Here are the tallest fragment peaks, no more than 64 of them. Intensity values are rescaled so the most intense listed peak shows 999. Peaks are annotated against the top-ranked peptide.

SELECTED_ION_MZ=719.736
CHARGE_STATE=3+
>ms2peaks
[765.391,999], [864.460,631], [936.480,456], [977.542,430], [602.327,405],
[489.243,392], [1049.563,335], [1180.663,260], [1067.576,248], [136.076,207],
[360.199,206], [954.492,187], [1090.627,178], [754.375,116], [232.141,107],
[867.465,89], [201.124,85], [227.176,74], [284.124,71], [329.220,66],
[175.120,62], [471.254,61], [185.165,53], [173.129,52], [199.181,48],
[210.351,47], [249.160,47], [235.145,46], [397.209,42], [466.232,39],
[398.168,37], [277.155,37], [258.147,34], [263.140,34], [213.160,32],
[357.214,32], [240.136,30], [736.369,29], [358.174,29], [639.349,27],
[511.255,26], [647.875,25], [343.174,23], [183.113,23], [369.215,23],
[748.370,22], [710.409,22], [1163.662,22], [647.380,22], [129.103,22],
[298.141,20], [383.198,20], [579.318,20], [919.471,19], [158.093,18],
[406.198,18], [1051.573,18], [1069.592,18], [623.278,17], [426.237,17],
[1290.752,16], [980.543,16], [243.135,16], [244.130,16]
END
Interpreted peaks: [(136.076, "imm. Y"), (158.093, "y1-NH3"), (173.129, "a2"), (175.120, "y1"), (183.113, "b2-H2O"), (185.165, "int. LV-CO"), (199.181, "int. IL-CO"), (201.124, "b2"), (213.160, "int. LV"), (227.176, "int. IL"), (232.141, "y2"), (235.145, "int. VY-CO"), (240.136, "b3-H2O"), (243.135, "int. LE"), (244.130, "int. SGV"), (249.160, "int. YL-CO"), (258.147, "b3"), (263.140, "int. VY"), (277.155, "int. YL"), (284.124, "int. PAD"), (329.220, "a4"), (343.174, "y3-NH3"), (357.214, "b4"), (358.174, "int. SGVN"), (360.199, "y3"), (383.198, "y6^2"), (397.209, "int. PADI"), (398.168, "int. NPAD"), (406.198, "int. YLE"), (471.254, "b5"), (489.243, "y4"), (602.327, "y5"), (639.349, "b7"), (736.369, "b8-H2O"), (748.370, "y6-NH3"), (754.375, "b8"), (765.391, "y6"), (864.460, "y7"), (867.465, "b9"), (936.480, "b10-H2O"), (954.492, "b10"), (977.542, "y8"), (1049.563, "b11-H2O"), (1067.576, "b11"), (1090.627, "y9"), (1180.663, "b12"), (1290.752, "y11")]
Likeliest peptide: ISGVNPADISILLVYLEQGR (confidence 99%)
Modified residues: none | Formula: C97H161N25O30 | Calculated mass: 2156.1841 Da | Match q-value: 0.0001 | From protein: tRNA uridine 5-carboxymethylaminomethyl modification enzyme MnmG (mnmG, P25812) | Position in protein: 603-622 | Species: Bacillus subtilis | Neutral mass: 2156.186 Da | Order not shown by the fragments: I1-S2, P6-A7

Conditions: This one is from Bacillus subtilis subsp. subtilis str. 168. Cleaved with trypsin. The spectra were recorded on Q Exactive.